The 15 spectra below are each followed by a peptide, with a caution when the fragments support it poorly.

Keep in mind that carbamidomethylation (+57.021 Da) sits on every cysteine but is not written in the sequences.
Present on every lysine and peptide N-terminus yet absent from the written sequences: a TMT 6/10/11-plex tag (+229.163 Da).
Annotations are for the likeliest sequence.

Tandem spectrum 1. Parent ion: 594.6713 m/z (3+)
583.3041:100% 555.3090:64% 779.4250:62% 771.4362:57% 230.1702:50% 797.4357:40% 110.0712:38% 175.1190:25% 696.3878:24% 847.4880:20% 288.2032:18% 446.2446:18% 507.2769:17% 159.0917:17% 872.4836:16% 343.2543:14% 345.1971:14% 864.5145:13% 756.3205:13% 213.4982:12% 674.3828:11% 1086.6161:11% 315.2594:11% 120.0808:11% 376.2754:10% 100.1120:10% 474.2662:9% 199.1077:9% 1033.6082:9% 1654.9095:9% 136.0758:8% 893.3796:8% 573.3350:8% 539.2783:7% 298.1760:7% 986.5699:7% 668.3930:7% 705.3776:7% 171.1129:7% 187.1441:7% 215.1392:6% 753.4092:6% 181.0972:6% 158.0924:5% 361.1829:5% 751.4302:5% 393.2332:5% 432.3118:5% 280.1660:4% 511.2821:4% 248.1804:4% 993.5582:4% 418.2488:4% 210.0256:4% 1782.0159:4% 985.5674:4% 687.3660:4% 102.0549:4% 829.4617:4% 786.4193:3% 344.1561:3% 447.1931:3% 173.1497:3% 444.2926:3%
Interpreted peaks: 175.1190 [y1], 361.1829 [y3], 181.0972 [y3^2+], 474.2662 [y4], 573.3350 [y5], 674.3828 [y6], 771.4362 [y7], 872.4836 [y8], 985.5674 [y9], 1086.6161 [y10], 345.1971 [b1], 446.2446 [b2], 583.3041 [b3], 696.3878 [b4], 797.4357 [b5], 158.0924 [y1-NH3], 344.1561 [y3-NH3], 779.4250 [b5-H2O], 993.5582 [b7-H2O], 418.2488 [a2], 555.3090 [a3], 668.3930 [a4], 171.1129 [int LG], 187.1441 [int LT-CO], 199.1077 [int TP], 215.1392 [int LT], 280.1660 [int PTV-H2O], 298.1760 [int PTV], 102.0549 [imm E], 110.0712 [imm H], 230.1702 [intact tag]
Assignment: DTHLTITPTVLGER
Chance of being right: 99%
Molecular formula: C75[13C]4H133N20[15N]O25
Backbone bonds with an ion: 12 of 13
Observed mass: 1780.992 Da

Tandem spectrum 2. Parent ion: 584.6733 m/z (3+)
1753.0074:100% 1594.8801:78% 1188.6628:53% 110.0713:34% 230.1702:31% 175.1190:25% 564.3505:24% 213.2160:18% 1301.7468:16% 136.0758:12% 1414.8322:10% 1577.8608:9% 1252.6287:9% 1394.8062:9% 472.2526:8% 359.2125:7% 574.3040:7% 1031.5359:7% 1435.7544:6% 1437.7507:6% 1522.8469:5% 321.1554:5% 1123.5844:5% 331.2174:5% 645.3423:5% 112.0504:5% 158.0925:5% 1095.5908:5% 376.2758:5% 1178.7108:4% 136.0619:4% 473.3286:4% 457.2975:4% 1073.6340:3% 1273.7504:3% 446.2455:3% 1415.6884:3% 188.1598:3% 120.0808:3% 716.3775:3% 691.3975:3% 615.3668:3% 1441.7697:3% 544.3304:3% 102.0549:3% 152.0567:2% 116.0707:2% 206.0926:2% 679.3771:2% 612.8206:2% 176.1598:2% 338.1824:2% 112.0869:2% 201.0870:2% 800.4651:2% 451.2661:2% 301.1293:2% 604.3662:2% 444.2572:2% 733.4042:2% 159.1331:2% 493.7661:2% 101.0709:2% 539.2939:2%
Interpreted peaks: 175.1190 [y1], 338.1824 [y2], 451.2661 [y3], 564.3505 [y4], 679.3771 [y5], 1178.7108 [y8], 359.2125 [b1], 446.2455 [b2], 574.3040 [b3], 645.3423 [b4], 716.3775 [b5], 1073.6340 [b6], 1188.6628 [b7], 1301.7468 [b8], 1414.8322 [b9], 158.0925 [y1-NH3], 321.1554 [y2-NH3], 331.2174 [a1], 1273.7504 [a8], 544.3304 [int AKD], 615.3668 [int AAKD], 101.0709 [imm Q], 102.0549 [imm E], 112.0869 [imm R-NH3], 136.0758 [imm Y], 230.1702 [intact tag]
Assignment: ESQAAKDLLYR
Chance of being right: 99%
Molecular formula: C72[13C]8H132N18[15N]2O23
Backbone bonds with an ion: 10 of 10
Observed mass: 1750.998 Da

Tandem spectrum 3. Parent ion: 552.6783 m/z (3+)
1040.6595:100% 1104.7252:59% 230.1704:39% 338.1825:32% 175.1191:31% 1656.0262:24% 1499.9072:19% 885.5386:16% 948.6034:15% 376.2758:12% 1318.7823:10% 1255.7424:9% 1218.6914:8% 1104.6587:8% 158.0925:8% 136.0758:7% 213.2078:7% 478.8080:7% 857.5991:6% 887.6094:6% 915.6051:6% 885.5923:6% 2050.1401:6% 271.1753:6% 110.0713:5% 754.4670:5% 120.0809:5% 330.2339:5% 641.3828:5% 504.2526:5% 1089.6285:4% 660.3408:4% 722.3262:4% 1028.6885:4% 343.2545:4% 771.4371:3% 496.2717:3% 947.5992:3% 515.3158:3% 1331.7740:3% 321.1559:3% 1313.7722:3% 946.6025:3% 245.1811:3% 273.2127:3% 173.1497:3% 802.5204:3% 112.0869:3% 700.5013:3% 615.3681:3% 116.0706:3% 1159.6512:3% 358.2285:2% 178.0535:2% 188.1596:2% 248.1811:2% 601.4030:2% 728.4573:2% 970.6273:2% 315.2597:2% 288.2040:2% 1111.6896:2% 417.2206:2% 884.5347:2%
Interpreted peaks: 175.1191 [y1], 288.2040 [y2], 771.4371 [y7], 1313.7722 [y10], 343.2545 [b1], 885.5923 [b4], 1111.6896 [b6], 1255.7424 [b8], 158.0925 [y1-NH3], 271.1753 [y2-NH3], 315.2597 [a1], 857.5991 [a4], 1656.0262 [prec], 112.0869 [imm R-NH3], 230.1704 [intact tag]
Assignment: IKGQPESGILR
Chance of being right: 90%
Molecular formula: C68[13C]8H132N18[15N]2O20
Backbone bonds with an ion: 6 of 10
Observed mass: 1655.013 Da

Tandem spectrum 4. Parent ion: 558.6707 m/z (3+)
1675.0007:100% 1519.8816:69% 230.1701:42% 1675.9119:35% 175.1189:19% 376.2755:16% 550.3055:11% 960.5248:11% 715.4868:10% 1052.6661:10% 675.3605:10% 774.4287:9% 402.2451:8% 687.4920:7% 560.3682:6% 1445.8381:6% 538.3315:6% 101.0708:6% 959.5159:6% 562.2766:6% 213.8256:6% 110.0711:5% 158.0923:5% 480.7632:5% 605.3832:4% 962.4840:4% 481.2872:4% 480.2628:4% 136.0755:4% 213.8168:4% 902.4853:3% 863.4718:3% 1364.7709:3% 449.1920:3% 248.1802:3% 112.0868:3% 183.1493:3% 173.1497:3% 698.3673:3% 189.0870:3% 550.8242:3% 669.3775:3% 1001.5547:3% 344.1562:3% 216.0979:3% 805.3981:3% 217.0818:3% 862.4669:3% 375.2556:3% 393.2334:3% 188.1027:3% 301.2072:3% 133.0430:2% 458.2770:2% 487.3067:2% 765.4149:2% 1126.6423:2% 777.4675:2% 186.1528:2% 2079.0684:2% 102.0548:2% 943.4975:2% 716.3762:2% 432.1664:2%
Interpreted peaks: 376.2755 [y1], 605.3832 [y4], 765.4149 [y5], 862.4669 [y6], 959.5159 [y7], 480.2628 [y7^2+], 301.2072 [b1], 715.4868 [b3], 1126.6423 [b7], 687.4920 [a3], 133.0430 [imm C(cam)], 230.1701 [intact tag], 480.7632 [y7^2+ 13C]
Assignment: AGKPPCGATK
Chance of being right: 90%
Molecular formula: C65[13C]12H131N16[15N]3O19S
Backbone bonds with an ion: 7 of 9
Observed mass: 1672.990 Da

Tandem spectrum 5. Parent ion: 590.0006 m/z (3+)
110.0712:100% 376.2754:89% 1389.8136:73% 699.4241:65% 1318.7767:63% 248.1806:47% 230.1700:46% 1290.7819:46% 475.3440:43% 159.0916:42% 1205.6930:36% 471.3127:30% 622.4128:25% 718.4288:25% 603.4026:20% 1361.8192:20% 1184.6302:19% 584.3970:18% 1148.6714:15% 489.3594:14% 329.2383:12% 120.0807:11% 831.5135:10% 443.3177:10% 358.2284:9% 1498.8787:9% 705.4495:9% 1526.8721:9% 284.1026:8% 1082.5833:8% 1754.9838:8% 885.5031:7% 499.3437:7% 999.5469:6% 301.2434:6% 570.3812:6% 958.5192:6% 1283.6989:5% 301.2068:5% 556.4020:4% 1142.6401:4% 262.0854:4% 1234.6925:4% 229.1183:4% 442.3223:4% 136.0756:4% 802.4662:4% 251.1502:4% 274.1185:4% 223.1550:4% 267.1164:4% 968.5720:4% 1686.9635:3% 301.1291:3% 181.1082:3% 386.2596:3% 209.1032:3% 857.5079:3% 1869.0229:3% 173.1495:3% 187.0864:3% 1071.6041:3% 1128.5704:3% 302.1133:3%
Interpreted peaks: 376.2754 [y1], 475.3440 [y2], 622.4128 [y3], 301.2068 [b1], 358.2284 [b2], 471.3127 [b3], 584.3970 [b4], 699.4241 [b5], 885.5031 [b6], 999.5469 [b7], 705.4495 [y4-CH4SO], 1082.5833 [b8-CH4SO], 1128.5704 [b8-H2O], 443.3177 [a3], 556.4020 [a4], 857.5079 [a6], 120.0807 [imm F], 159.0916 [imm W], 230.1700 [intact tag]
Assignment: AGLIDWNM[Oxidation]FVK
Chance of being right: 99%
Molecular formula: C77[13C]8H132N16[15N]2O20S
Backbone bonds with an ion: 10 of 10
Observed mass: 1766.980 Da

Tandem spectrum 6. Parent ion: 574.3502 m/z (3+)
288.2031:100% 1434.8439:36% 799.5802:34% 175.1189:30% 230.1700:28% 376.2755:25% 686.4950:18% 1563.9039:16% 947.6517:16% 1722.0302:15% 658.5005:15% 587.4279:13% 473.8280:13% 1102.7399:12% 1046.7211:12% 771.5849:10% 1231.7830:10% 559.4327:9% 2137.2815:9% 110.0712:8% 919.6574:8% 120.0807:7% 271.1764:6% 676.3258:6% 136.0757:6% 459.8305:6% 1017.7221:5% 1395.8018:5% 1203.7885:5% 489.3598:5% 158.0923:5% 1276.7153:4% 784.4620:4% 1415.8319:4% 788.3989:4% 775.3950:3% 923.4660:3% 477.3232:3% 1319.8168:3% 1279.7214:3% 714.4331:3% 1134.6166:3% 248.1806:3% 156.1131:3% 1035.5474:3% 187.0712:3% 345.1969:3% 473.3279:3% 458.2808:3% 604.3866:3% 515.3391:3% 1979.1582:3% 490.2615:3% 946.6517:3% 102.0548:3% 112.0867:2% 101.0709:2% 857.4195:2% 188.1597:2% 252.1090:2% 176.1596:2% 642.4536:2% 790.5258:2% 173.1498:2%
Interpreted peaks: 175.1189 [y1], 288.2031 [y2], 490.2615 [y4], 676.3258 [y6], 775.3950 [y7], 1035.5474 [y9], 1134.6166 [y10], 587.4279 [b1], 686.4950 [b2], 799.5802 [b3], 946.6517 [b4], 473.8280 [b4^2+], 1102.7399 [b6], 1231.7830 [b7], 158.0923 [y1-NH3], 271.1764 [y2-NH3], 1415.8319 [b9-H2O], 559.4327 [a1], 658.5005 [a2], 771.5849 [a3], 1203.7885 [a7], 187.0712 [int GE], 102.0548 [imm E], 112.0867 [imm R-NH3], 120.0807 [imm F], 230.1700 [intact tag]
Assignment: KVLFVGESDIR
Chance of being right: 99%
Molecular formula: C73[13C]8H135N17[15N]2O21
Backbone bonds with an ion: 9 of 10
Observed mass: 1720.029 Da

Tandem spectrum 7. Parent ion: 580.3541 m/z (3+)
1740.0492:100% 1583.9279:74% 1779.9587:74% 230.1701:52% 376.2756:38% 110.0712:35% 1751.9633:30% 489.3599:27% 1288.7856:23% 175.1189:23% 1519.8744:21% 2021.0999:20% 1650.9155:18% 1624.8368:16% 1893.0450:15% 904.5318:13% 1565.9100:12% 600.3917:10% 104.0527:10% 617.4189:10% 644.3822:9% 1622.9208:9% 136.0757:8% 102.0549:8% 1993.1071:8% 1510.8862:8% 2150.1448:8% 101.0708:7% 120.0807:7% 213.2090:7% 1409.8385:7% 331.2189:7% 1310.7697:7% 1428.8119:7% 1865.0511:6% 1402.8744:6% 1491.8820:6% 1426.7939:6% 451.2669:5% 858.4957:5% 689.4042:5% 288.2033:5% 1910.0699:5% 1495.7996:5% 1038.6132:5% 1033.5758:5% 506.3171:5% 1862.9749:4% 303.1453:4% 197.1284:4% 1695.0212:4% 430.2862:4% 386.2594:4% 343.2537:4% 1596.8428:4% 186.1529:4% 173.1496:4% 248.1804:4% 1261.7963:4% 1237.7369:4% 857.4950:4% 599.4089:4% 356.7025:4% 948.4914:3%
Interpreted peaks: 175.1189 [y1], 451.2669 [y3], 331.2189 [b1], 430.2862 [b2], 689.4042 [b5], 1288.7856 [b8], 102.0549 [imm E], 136.0757 [imm Y], 230.1701 [intact tag]
Assignment: TVTSALKELYR
Chance of being right: 90%
Molecular formula: C73[13C]8H137N17[15N]2O22
Backbone bonds with an ion: 5 of 10
Observed mass: 1738.040 Da

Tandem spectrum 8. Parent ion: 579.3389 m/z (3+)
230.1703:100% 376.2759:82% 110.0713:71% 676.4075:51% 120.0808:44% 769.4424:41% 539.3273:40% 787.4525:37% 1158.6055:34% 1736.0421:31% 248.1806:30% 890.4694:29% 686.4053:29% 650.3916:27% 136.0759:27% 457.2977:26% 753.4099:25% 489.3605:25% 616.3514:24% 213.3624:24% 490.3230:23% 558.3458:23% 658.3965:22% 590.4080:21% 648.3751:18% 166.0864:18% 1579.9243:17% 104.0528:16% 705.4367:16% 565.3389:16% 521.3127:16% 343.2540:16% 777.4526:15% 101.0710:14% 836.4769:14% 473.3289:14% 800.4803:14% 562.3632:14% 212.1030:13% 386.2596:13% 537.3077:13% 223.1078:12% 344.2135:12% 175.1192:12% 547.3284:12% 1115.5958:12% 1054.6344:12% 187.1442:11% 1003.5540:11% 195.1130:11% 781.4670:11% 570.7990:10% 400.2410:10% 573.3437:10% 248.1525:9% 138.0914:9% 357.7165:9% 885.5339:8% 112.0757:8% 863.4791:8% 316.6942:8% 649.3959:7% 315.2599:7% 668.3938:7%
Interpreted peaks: 376.2759 [y1], 489.3605 [y2], 590.4080 [y3], 705.4367 [y4], 836.4769 [y5], 344.2135 [b1], 457.2977 [b2], 558.3458 [b3], 686.4053 [b4], 787.4525 [b5], 668.3938 [b4-H2O], 769.4424 [b5-H2O], 101.0710 [imm Q], 104.0528 [imm M], 230.1703 [intact tag]
Assignment: NITQTLMDTLK
Chance of being right: 99%
Molecular formula: C70[13C]8H136N16[15N]2O23S
Backbone bonds with an ion: 10 of 10
Observed mass: 1734.995 Da

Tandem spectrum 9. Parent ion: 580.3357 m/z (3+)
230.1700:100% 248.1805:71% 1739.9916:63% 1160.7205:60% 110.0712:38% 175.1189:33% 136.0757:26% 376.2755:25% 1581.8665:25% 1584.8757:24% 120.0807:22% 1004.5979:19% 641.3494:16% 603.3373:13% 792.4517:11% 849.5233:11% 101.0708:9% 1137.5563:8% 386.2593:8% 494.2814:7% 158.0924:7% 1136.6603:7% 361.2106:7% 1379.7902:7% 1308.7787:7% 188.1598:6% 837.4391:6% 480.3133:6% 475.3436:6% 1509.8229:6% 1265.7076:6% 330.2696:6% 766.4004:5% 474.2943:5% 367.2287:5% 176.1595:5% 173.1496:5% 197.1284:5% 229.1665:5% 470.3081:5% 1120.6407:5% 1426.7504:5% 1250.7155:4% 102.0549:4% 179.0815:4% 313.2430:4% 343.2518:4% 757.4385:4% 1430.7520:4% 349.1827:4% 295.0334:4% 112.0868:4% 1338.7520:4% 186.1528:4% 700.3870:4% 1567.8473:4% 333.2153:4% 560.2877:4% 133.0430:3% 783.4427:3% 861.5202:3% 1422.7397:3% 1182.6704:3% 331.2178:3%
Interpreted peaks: 175.1189 [y1], 1136.6603 [y7], 1265.7076 [y8], 361.2106 [b1], 474.2943 [b2], 603.3373 [b3], 766.4004 [b4], 837.4391 [b5], 158.0924 [y1-NH3], 333.2153 [a1], 101.0708 [imm Q], 102.0549 [imm E], 112.0868 [imm R-NH3], 136.0757 [imm Y], 230.1700 [intact tag]
Assignment: MLEYALKQER
Chance of being right: 90%
Molecular formula: C72[13C]8H133N17[15N]2O21S
Backbone bonds with an ion: 6 of 9
Observed mass: 1737.985 Da

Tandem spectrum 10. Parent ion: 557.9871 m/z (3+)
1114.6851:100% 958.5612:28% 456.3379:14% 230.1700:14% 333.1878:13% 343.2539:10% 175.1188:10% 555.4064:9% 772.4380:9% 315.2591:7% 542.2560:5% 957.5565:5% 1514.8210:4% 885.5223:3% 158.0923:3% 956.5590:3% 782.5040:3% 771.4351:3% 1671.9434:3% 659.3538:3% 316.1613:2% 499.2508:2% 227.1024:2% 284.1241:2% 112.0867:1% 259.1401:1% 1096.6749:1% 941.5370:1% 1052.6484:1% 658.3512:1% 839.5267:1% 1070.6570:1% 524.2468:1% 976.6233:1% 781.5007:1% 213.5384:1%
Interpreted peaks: 175.1188 [y1], 976.6233 [b4], 158.0923 [y1-NH3], 1671.9434 [prec], 112.0867 [imm R-NH3], 230.1700 [intact tag]
Assignment: KIFEYETQR
Chance of being right: 80%
Lower-ranked matches: LDSNLMIRLPDR (5%)
Observed mass: 1670.939 Da

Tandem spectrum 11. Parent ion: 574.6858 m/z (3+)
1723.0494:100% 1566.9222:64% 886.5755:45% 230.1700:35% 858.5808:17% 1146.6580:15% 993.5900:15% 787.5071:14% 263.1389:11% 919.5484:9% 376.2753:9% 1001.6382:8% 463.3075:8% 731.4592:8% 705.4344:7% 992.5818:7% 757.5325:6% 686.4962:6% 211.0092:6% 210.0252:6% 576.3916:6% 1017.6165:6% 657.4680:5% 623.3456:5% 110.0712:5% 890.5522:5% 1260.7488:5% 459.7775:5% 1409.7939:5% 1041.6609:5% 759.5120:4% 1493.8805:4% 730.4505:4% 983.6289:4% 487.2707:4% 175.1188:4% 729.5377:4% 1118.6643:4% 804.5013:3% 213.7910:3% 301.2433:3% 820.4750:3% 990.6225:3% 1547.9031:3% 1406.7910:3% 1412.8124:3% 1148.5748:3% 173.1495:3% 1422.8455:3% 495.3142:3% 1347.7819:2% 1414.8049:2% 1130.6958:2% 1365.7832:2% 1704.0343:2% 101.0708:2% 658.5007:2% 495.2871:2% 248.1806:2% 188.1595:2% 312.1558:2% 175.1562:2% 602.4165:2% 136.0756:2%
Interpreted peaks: 376.2753 [y1], 463.3075 [y2], 576.3916 [y3], 705.4344 [y4], 804.5013 [y5], 787.5071 [b3], 459.7775 [b4^2+], 1017.6165 [b5], 1146.6580 [b6], 759.5120 [a3], 1118.6643 [a6], 230.1700 [intact tag]
Assignment: AKEMVELSK
Chance of being right: 90%
Molecular formula: C68[13C]12H139N14[15N]3O21S
Backbone bonds with an ion: 6 of 8
Observed mass: 1721.036 Da

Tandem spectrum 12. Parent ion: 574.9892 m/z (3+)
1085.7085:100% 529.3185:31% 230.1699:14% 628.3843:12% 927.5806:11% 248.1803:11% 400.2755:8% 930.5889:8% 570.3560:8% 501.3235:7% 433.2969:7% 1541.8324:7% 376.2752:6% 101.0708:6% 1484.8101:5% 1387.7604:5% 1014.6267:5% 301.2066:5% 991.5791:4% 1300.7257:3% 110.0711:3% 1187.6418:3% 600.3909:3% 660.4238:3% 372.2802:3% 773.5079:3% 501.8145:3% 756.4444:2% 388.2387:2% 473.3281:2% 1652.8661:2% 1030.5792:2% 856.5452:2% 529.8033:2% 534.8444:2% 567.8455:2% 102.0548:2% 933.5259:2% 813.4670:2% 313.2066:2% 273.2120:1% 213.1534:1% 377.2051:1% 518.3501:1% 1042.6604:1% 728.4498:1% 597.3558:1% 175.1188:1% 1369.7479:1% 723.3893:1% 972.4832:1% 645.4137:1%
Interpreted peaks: 175.1188 [y1], 301.2066 [b1], 388.2387 [b2], 501.3235 [b3], 723.3893 [y6-CH4SO], 933.5259 [y8-CH4SO], 1030.5792 [y9-CH4SO], 273.2120 [a1], 473.3281 [a3], 101.0708 [imm Q], 110.0711 [imm H], 230.1699 [intact tag]
Assignment: ASLQPPLQM[Oxidation]HLSR
Chance of being right: 90%
Molecular formula: C72[13C]4H128N21[15N]O21S
Backbone bonds with an ion: 4 of 12
Observed mass: 1721.946 Da

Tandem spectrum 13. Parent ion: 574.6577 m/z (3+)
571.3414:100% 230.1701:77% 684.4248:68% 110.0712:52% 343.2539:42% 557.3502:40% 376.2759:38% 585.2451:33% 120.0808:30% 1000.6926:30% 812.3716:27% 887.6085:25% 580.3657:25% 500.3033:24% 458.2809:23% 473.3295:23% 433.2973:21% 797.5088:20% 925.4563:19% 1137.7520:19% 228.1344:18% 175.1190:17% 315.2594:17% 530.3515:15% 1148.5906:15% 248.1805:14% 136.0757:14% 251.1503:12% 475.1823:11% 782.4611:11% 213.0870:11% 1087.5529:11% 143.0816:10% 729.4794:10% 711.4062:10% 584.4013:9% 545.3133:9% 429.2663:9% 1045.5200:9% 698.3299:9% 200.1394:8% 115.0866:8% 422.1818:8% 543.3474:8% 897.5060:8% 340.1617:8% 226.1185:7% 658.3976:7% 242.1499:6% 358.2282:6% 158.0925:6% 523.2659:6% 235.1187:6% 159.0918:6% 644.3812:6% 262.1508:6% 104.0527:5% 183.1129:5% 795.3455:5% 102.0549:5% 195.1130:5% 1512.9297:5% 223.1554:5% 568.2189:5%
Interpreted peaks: 175.1190 [y1], 262.1508 [y2], 422.1818 [y3], 585.2451 [y4], 698.3299 [y5], 812.3716 [y6], 925.4563 [y7], 358.2282 [b1], 429.2663 [b2], 500.3033 [b3], 571.3414 [b4], 684.4248 [b5], 797.5088 [b6], 158.0925 [y1-NH3], 568.2189 [y4-NH3], 795.3455 [y6-NH3], 543.3474 [a4], 136.0757 [imm Y], 230.1701 [intact tag]
Assignment: QAAAIILNIYCSR
Chance of being right: 99%
Molecular formula: C73[13C]4H129N20[15N]O21S
Backbone bonds with an ion: 12 of 12
Observed mass: 1720.951 Da

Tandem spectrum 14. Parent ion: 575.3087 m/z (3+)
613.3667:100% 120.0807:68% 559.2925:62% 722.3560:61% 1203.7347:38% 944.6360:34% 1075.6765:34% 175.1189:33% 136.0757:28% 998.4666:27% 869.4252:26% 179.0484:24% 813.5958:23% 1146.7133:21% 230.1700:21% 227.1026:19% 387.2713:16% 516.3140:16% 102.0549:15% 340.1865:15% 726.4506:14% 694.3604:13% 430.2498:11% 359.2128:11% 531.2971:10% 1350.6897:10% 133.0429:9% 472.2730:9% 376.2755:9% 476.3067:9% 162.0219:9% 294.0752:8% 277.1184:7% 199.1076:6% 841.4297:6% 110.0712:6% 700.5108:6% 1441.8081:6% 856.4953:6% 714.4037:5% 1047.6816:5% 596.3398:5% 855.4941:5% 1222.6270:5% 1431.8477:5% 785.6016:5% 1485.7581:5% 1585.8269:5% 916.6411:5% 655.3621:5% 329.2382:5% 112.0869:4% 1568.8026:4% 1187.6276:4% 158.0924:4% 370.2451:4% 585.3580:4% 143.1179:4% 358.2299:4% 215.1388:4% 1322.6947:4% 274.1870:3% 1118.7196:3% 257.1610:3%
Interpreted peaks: 175.1189 [y1], 274.1870 [y2], 387.2713 [y3], 516.3140 [y4], 613.3667 [y5], 726.4506 [y6], 855.4941 [y7], 359.2128 [b1], 430.2498 [b2], 559.2925 [b3], 722.3560 [b4], 869.4252 [b5], 998.4666 [b6], 158.0924 [y1-NH3], 257.1610 [y2-NH3], 370.2451 [y3-NH3], 596.3398 [y5-NH3], 531.2971 [a3], 694.3604 [a4], 841.4297 [a5], 199.1076 [int PE-CO], 227.1026 [int PE], 277.1184 [int FE], 340.1865 [int ELP], 102.0549 [imm E], 112.0869 [imm R-NH3], 120.0807 [imm F], 136.0757 [imm Y], 230.1700 [intact tag]
Assignment: EAEYFELPELVR
Chance of being right: 99%
Molecular formula: C77[13C]4H123N16[15N]O24
Backbone bonds with an ion: 11 of 11
Observed mass: 1722.904 Da

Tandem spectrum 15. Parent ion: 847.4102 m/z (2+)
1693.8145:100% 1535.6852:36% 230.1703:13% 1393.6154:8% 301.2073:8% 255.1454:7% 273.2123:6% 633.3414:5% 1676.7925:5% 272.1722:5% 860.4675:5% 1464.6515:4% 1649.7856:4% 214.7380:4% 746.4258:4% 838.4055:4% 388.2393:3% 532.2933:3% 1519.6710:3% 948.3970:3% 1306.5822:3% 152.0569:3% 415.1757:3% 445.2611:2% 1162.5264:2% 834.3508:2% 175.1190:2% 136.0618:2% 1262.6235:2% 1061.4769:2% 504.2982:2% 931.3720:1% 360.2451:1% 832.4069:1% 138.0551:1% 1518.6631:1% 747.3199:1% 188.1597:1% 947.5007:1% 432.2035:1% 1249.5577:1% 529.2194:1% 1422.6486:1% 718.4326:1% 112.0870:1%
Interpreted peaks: 175.1190 [y1], 272.1722 [y2], 432.2035 [y3], 747.3199 [y7], 834.3508 [y8], 948.3970 [y9], 1061.4769 [y10], 1162.5264 [y11], 1249.5577 [y12], 1306.5822 [y13], 1393.6154 [y14], 301.2073 [b1], 388.2393 [b2], 445.2611 [b3], 532.2933 [b4], 633.3414 [b5], 746.4258 [b6], 860.4675 [b7], 947.5007 [b8], 1262.6235 [b12], 1422.6486 [b13], 255.1454 [y2-NH3], 415.1757 [y3-NH3], 529.2194 [y4-NH3], 931.3720 [y9-NH3], 273.2123 [a1], 360.2451 [a2], 504.2982 [a4], 718.4326 [a6], 838.4055 [prec-H2O^2+], 1693.8145 [prec], 112.0870 [imm R-NH3], 230.1703 [intact tag]
Assignment: ASGSTLNSGSGNCPR
Chance of being right: 99%
Molecular formula: C63[13C]4H113N22[15N]O26S
Backbone bonds with an ion: 11 of 14
Observed mass: 1692.806 Da

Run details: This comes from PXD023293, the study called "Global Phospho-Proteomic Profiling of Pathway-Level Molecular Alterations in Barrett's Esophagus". Organism(s): Homo sapiens. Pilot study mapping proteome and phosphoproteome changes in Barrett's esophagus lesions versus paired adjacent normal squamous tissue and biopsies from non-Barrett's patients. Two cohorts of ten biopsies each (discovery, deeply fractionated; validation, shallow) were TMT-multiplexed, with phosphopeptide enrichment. Protease used: trypsin. Spectra were acquired on Q Exactive HF-X. Fragment m/z values are singly charged equivalents where a charge could be assigned, and as recorded otherwise.